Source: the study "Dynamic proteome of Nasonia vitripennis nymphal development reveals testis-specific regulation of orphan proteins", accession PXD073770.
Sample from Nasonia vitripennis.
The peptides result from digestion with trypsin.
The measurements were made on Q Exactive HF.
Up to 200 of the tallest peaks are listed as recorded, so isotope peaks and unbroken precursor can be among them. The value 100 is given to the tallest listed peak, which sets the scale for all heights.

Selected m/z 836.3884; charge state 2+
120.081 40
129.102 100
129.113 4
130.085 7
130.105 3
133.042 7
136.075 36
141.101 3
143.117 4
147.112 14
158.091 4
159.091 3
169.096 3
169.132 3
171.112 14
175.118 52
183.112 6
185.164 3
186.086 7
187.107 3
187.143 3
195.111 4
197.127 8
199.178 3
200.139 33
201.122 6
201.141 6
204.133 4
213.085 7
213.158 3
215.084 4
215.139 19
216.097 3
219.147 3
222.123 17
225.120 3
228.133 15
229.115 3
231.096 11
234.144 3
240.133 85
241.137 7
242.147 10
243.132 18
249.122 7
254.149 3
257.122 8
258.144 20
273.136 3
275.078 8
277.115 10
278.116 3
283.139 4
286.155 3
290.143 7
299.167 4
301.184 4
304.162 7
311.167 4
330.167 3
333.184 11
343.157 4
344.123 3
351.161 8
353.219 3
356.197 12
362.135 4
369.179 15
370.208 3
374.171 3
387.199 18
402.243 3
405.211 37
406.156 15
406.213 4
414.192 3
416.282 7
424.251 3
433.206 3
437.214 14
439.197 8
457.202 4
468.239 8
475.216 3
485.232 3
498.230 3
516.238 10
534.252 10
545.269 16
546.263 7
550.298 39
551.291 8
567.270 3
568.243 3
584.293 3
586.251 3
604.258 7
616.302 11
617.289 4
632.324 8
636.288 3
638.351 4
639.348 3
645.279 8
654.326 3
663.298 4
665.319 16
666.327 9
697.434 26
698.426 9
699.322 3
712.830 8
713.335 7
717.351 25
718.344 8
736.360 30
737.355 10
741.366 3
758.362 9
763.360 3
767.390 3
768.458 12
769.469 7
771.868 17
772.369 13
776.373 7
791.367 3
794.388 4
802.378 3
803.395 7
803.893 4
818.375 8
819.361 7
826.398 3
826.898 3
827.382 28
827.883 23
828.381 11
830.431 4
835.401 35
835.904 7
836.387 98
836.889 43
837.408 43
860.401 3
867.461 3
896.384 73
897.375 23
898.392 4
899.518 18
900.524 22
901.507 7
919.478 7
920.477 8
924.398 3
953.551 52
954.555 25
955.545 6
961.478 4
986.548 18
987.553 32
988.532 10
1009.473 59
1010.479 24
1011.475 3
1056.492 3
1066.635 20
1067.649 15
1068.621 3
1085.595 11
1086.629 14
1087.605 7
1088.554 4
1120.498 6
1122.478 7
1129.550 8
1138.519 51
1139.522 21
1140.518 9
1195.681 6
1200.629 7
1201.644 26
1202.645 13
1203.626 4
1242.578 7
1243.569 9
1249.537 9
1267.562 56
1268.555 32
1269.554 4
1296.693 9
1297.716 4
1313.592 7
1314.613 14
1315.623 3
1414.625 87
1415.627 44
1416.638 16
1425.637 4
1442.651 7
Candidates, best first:
1. EKFEELC(cam)ADLFDR	very strong
Backbone bonds with an ion: 12 of 12; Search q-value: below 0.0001; Measured neutral mass: 1670.762 Da
Fragment matches: 836.39 precursor 2+ | 1414.63 y11 | 240.13 b2-H2O | 896.38 y7 | 1009.47 y8 | 1267.56 y10 | 175.12 y1 | 1138.52 y9 | 1415.63 y11 M+1 | 836.89 precursor 2+ M+1 | 120.08 Imm-F | 550.30 y4 | 405.21 b3 | 1268.56 y10 M+1 | 736.36 y6 | 827.38 precursor-H2O 2+ | 1010.48 y8 M+1 | 827.88 precursor-H2O 2+ M+1 | 1139.52 y9 M+1 | 258.14 b2 | 215.14 int. EL-CO | 243.13 int. EL | 387.20 b3-H2O | 771.87 y12 2+ | 1416.64 y11 M+2 | 665.32 y5 | 437.21 y3 | 772.37 y12 2+ M+1 | 828.38 precursor-H2O 2+ M+2 | 277.12 int. FE | 516.24 b4-H2O | 534.25 b4 | 758.36 b6-H2O | 1249.54 y10-H2O | 666.33 y5 M+1 | 1140.52 y9 M+2 | 718.34 y6-H2O | 645.28 b5-H2O | 290.14 y2 | 241.14 b2-H2O M+1 | 249.12 int. FE-CO | 776.37 b6 | 1122.48 b9 | 133.04 Imm-C(cam) | 1120.50 y9-H2O | 158.09 y1-NH3 | 1269.55 y10 M+2 | 663.30 b5 | 406.21 b3 M+1 | 129.11 Imm-R | 1011.48 y8 M+2 | 225.12 int. EL-H2O | 763.36 y12-NH3 2+ | 278.12 int. FE M+1
Likely also present: VAANLDVSPASDIIGVK (2+, m/z 834.96): 147.11 y1 | 171.11 b2 | 242.15 b3 | 416.28 y4 | 899.52 y9 | 986.55 y10